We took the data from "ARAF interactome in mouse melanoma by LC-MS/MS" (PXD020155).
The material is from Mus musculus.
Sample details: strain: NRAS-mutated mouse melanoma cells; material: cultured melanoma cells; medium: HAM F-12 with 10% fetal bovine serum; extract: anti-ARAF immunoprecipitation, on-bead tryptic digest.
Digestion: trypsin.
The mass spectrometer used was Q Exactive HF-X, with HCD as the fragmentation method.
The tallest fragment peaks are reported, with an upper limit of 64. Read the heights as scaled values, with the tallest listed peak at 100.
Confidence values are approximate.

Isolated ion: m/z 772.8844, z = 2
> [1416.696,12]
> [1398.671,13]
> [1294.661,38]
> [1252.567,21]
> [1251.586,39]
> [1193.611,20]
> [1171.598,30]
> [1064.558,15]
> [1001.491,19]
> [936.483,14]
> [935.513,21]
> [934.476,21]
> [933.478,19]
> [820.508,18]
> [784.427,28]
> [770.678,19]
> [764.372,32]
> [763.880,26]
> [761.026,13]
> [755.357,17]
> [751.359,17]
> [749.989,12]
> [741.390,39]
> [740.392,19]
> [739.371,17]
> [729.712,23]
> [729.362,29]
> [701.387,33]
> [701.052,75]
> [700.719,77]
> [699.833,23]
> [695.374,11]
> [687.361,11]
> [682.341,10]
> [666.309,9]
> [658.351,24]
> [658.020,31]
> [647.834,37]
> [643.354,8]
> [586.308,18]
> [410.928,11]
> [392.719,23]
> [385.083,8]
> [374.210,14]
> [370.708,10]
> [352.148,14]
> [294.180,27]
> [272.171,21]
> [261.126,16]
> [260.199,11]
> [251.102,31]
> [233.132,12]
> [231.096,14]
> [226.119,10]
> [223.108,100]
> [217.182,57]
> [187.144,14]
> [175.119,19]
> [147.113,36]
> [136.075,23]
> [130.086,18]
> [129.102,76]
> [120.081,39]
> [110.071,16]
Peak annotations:
147.113 y1 +K
294.180 y2 +F
820.508 y6
935.513 y7 +D
1064.558 y8 +E
1193.611 y9 +E
1294.661 y10 +T
647.834 y10 2+
729.362 y11 2+ +Y
251.102 b2 +SY
352.148 b3 +T
1251.586 b10
1398.671 b11 +F
699.833 b11 2+
129.102 y1-H2O
130.086 y1-NH3
223.108 a2
763.880 p-H2O 2+
764.372 p-NH3 2+
120.081 imm F
136.075 imm Y
Candidates:
#1 SYTEEDLREKFK: 99%
Chemical formula: C68H105N17O24; Theoretical neutral mass: 1543.7518 Da; Precursor mass error: +1.6 ppm; Explained intensity: 43%; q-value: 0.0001; Organism: Mus musculus; Stretches of unproven order: L7-K10